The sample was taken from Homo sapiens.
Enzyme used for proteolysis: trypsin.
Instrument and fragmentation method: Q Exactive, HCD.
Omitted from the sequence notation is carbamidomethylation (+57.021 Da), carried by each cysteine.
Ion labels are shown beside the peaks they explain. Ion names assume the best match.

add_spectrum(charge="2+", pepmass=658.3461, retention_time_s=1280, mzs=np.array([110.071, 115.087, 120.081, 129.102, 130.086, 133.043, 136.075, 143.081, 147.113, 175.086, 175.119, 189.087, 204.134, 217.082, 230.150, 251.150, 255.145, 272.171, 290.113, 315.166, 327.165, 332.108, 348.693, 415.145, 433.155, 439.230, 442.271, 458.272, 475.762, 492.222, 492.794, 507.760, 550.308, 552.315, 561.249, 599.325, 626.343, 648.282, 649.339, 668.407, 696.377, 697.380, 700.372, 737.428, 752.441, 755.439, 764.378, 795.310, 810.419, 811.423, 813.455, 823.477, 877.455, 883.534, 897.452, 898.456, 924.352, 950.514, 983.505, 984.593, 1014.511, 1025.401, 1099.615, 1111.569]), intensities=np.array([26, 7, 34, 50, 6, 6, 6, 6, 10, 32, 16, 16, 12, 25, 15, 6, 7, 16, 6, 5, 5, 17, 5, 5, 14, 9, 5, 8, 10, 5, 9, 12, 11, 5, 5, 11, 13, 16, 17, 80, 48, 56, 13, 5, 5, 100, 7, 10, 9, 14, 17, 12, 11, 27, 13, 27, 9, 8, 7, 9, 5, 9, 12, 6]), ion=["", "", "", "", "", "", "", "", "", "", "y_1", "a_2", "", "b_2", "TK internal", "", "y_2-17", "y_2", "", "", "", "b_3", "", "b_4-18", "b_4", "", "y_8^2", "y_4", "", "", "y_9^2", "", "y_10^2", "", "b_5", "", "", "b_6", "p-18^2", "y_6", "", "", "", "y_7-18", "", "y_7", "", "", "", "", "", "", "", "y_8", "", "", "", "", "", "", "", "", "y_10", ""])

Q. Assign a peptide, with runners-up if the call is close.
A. SEDTKSPLSVPR
Confidence in the match: almost certain

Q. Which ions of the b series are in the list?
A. b2, b3, b4, b5 and b6.

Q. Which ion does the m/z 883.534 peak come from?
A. The signal at m/z 883.534 is annotated y_8: the last 8 residues (KSPLSVPR), charge 1+.